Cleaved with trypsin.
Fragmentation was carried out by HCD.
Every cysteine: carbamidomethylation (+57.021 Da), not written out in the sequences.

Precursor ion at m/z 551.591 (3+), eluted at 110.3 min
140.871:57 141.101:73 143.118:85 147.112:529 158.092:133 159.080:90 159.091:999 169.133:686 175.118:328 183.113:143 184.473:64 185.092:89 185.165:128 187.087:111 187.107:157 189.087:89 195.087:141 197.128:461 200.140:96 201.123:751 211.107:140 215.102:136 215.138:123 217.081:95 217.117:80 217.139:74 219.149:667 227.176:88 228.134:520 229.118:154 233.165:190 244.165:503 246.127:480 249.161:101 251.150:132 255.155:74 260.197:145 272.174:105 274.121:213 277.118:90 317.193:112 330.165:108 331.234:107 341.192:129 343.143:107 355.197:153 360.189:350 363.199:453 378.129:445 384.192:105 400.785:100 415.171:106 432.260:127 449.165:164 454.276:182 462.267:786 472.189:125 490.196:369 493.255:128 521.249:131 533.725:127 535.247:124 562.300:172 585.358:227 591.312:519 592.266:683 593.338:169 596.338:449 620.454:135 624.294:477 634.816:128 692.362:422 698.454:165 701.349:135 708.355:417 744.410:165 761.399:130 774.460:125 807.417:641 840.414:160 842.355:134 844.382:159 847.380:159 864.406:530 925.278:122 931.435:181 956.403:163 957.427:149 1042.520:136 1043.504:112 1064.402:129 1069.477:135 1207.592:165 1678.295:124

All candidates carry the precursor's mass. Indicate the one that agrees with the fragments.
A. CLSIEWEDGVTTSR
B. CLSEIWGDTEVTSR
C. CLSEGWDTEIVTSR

B
Matched b and y ions by option: 4 for A, 8 for B and 5 for C.

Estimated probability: 99%
Assigned peaks: 175.118: y1 | 363.199: y3 | 462.267: y4 | 591.312: y5 | 692.362: y6 | 864.406: y8 | 274.121: b2 | 490.196: b4 | 158.092: y1-NH3 | 847.380: y8-NH3 | 343.143: b3-H2O | 472.189: b4-H2O | 246.127: a2 | 330.165: internal LSE | 159.091: Imm-W